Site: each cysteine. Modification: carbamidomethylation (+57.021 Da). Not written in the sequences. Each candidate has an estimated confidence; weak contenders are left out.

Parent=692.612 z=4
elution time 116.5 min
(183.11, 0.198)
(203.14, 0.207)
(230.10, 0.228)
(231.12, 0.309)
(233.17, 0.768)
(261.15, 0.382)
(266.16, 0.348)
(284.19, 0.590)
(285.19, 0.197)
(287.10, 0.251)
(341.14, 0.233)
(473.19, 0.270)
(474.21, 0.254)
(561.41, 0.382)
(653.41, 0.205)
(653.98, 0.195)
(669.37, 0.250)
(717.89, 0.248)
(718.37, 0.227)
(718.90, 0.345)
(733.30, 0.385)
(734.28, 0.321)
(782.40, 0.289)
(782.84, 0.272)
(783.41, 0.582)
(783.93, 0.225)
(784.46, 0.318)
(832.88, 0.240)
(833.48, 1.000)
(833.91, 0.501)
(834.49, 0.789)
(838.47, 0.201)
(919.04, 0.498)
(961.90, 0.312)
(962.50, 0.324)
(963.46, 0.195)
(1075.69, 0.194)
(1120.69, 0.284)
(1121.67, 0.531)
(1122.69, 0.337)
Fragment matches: 233.17 is a2 | 261.15 is b2 | 266.16 is y2-H2O | 284.19 is y2 | 473.19 is b4-NH3 | 653.41 is y12 2+ | 669.37 is y6 | 717.89 is y13 2+ | 733.30 is b7 | 782.84 is y14 2+ | 832.88 is y15 2+ | 961.90 is y18 2+ | 1075.69 is y20 2+ | 1120.69 is y10
Possible sequences:
1. IFNN[+0.9840]GADLSGITEENAPLKLSQAVHK, probability 40%
2. IFNNGADLSGITEENAPLKLSQ[+0.9840]AVHK, probability 25%
3. IFNNGADLSGITEEN[+0.9840]APLKLSQAVHK, probability 5%
4. IFN[+0.9840]NGADLSGITEENAPLKLSQAVHK, probability 5%

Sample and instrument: Biological source: Mus musculus. Digest: trypsin. The fragment scans are low resolution (about ±0.5 m/z).